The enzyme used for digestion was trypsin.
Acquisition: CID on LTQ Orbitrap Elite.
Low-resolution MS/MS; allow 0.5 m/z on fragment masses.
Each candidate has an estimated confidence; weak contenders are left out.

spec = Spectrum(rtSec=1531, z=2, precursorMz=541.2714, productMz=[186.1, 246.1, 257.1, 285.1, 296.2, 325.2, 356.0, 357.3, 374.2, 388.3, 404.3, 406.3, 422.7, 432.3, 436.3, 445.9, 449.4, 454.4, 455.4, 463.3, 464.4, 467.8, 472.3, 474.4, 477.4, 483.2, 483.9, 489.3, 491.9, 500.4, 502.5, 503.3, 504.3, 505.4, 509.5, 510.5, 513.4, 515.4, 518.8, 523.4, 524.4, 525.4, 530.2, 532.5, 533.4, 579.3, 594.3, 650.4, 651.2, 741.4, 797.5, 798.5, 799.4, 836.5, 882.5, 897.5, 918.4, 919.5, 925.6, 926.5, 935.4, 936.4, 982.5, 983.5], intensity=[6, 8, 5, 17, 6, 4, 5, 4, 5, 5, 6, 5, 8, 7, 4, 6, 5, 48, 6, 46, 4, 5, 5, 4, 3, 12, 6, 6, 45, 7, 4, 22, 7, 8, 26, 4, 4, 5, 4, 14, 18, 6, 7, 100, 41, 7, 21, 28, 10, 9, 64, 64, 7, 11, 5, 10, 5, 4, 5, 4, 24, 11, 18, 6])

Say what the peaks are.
[(246.1, "y_2"), (374.2, "y_3"), (503.3, "y_4"), (650.4, "y_5"), (797.5, "y_6"), (925.6, "y_7"), (463.3, "y_7++"), (982.5, "y_8"), (491.9, "y_8++"), (285.1, "b_3"), (432.3, "b_4"), (579.3, "b_5"), (836.5, "b_7"), (935.4, "b_8"), (454.4, "y_7-H2O++"), (918.4, "b_8-NH3"), (257.1, "a_3"), (532.5, "precursor-H2O++"), (504.3, "y_4 iso1"), (651.2, "y_5 iso1"), (936.4, "b_8 iso1"), (983.5, "y_8 iso1")]

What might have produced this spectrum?
VGQFM[Oxidation]EQVK (secure, 99%)

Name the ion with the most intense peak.
Ion precursor-H2O++ is the peak at m/z 532.5: the whole peptide after loss of water.

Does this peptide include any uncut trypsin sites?
There are none.

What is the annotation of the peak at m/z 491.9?
The annotation at m/z 491.9 is y_8++, which stands for the last 8 residues (GQFMEQVK), charge 2+.

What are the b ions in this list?
b3, b4, b5, b7 and b8.